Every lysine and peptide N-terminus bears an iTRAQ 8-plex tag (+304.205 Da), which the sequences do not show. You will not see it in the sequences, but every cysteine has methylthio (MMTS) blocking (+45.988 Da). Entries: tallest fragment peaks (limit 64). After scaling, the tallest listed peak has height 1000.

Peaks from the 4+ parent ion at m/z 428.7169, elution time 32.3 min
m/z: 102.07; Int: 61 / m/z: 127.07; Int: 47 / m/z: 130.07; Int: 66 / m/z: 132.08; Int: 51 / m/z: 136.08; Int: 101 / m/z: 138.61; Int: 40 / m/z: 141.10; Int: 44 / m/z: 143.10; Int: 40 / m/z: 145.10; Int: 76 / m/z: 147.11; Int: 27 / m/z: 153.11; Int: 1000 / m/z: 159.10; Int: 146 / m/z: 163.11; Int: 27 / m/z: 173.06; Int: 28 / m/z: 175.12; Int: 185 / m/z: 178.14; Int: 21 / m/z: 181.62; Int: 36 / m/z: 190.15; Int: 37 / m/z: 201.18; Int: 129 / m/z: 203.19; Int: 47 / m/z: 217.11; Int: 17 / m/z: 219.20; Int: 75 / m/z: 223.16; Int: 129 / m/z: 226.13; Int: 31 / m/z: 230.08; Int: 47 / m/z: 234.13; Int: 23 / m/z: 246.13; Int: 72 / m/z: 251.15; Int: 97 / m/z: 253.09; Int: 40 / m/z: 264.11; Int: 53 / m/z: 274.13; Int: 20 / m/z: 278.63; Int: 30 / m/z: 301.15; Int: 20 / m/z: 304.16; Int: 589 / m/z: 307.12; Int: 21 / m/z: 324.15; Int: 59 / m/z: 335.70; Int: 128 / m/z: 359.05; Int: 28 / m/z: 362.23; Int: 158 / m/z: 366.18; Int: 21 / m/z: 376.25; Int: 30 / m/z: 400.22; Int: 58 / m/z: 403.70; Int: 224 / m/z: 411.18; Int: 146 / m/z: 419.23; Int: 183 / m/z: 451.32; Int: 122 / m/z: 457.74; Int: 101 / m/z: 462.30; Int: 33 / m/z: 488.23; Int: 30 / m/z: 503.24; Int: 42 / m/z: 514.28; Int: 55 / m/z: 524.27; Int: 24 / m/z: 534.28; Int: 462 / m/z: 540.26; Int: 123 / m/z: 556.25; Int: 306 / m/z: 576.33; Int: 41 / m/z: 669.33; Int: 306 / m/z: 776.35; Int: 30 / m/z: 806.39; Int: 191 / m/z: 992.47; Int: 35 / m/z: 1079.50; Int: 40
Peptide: GGDVSWHIHDER [99%]
Mods: only the fixed ones | Formula: C67[13C]7H110N23[15N]O23 | Explained intensity: 48% | Observed mass: 1710.838 Da
Interpreted peaks: y1 (175.12), y2 (304.16), y4 (556.25), y5 (669.33), y6 (806.39), y6++ (403.70), y7 (992.47), y8 (1079.50), y8++ (540.26), b1 (362.23), b3 (534.28), y7-NH3++ (488.23), int. HI (251.15), int. HD (253.09), int. WH (324.15), int. IHD (366.18), int. SWH (411.18), int. HIHD (503.24), int. SWHI (524.27)

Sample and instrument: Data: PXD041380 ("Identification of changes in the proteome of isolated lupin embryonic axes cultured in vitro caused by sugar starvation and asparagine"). The study covers Lupinus albus and Lupinus mutabilis. Axes ground in liquid nitrogen, Tris buffer extraction, TCA/acetone precipitation, FASP digestion, iTRAQ 8plex labelling, pooled, high-pH reversed-phase fractionation (25 fractions), LC-MS/MS on Q Exactive. Sample details: material: embryonic axes; time: 96 h in vitro culture; medium: Heller medium. The peptides result from digestion with trypsin. The spectra were recorded on Q Exactive.